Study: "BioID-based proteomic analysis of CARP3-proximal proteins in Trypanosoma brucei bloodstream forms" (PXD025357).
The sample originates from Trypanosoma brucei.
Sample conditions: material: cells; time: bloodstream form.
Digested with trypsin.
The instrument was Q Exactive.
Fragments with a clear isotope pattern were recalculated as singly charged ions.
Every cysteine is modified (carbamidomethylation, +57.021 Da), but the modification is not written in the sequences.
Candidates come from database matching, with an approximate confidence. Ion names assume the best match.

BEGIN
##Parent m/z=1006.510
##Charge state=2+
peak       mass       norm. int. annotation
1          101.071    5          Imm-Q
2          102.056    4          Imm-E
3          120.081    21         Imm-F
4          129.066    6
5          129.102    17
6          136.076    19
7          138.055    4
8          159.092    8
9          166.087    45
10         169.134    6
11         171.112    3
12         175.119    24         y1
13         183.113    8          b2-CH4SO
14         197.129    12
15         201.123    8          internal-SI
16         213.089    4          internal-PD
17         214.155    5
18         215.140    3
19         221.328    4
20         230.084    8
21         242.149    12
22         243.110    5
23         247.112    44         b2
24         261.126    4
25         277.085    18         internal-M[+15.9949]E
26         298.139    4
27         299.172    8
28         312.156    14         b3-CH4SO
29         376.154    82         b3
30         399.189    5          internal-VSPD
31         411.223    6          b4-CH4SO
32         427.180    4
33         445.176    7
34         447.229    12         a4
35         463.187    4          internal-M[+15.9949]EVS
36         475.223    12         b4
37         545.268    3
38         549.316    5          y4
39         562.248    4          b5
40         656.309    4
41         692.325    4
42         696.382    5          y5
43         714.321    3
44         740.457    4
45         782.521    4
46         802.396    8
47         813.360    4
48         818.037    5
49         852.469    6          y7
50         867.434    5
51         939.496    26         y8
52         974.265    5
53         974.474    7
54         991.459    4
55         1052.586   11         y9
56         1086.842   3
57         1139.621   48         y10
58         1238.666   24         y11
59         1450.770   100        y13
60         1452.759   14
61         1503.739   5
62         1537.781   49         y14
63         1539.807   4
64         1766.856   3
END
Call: VM[+15.9949]EVSPDVSISGVFQFVR
Probability: 0.99
Other candidates: none
Modifications: oxidation on M2
Backbone bonds with an ion: 12 of 17
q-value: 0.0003
Protein: tRNA ligase phosphodiesterase domain-containing protein (Tb08.26A17.20, Q57XG4)
Location: 830-847
Taxon: Trypanosoma brucei